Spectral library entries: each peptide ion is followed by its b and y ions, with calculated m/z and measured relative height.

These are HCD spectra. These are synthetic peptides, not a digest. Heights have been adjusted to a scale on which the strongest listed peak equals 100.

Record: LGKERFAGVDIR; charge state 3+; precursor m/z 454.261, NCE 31
171.113 <4> "b2"
175.119 <7> "y1"
251.653 <1> "y4 2+"
288.203 <100> "y2"
292.679 <2> "b5 2+"
299.208 <1> "b3"
366.214 <1> "b6 2+"
401.732 <3> "b7 2+"
403.230 <4> "y3"
428.250 <1> "b4"
430.243 <2> "b8 2+"
467.267 <4> "y8 2+"
479.777 <2> "b9 2+"
502.298 <1> "y4"
531.788 <14> "y9 2+"
537.291 <18> "b10 2+"
559.320 <6> "y5"
584.352 <1> "b5"
595.836 <13> "y10 2+"
624.346 <77> "y11 2+"
630.357 <2> "y6"
731.420 <1> "b6"
777.425 <1> "y7"
802.457 <1> "b7"
859.478 <1> "b8"
958.547 <1> "b9"
1073.574 <1> "b10"

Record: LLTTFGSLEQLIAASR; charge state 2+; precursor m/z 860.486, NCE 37
175.119 <20> "y1"
227.175 <64> "b2"
262.151 <14> "y2"
328.223 <7> "b3"
333.188 <12> "y3"
404.225 <38> "y4"
517.309 <22> "y5"
630.393 <19> "y6"
758.452 <33> "y7"
887.495 <39> "y8"
1000.579 <27> "y9"
1087.611 <29> "y10"
1144.632 <100> "y11"
1291.700 <44> "y12"
1392.748 <20> "y13"
1493.796 <19> "y14"

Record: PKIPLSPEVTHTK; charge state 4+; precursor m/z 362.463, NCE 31
147.113 <41> "y1"
193.113 <4> "y3 2+"
218.650 <6> "b4 2+"
226.155 <28> "b2"
243.637 <1> "y4 2+"
248.160 <32> "y2"
271.148 <45> "y7 3+"
293.171 <2> "y5 2+"
300.159 <2> "y8 3+"
318.708 <2> "b6 2+"
339.239 <40> "b3"
367.234 <25> "b7 2+"
385.219 <24> "y3"
406.219 <100> "y7 2+"
449.735 <12> "y8 2+"
486.267 <37> "y4"
549.376 <3> "b5"
585.336 <48> "y5"
714.378 <57> "y6"
811.431 <7> "y7"